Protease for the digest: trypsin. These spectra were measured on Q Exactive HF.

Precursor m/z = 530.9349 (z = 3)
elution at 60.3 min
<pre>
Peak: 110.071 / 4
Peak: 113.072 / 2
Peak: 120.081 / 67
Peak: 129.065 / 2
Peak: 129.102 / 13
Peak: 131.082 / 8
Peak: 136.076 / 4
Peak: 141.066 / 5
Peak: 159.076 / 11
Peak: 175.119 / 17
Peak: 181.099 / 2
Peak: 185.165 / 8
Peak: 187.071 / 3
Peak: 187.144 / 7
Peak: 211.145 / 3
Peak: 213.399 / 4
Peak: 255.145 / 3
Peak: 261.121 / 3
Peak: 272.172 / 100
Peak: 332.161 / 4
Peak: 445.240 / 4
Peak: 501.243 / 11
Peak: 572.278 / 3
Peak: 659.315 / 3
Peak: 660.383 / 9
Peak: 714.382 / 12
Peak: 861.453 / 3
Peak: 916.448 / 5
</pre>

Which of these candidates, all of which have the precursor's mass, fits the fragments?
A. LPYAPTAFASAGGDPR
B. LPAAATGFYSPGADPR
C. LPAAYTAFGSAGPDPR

The peptide is LPYAPTAFASAGGDPR (A).

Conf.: confident, 99%
Fragment annotation:
m/z 272.17: y(2)
m/z 120.08: F immonium
m/z 175.12: y(1)
m/z 714.38: b(7)
m/z 501.24: y(5)
m/z 159.08: internal AS
m/z 131.08: internal AS-28
m/z 141.07: internal AS-18
m/z 332.16: internal PYA
m/z 136.08: Y immonium
m/z 445.24: b(4)
m/z 255.15: y(2)-17
m/z 861.45: b(8)
m/z 211.15: b(2)
m/z 572.28: y(6)
m/z 659.32: y(7)
m/z 261.12: internal PY
m/z 129.07: internal AG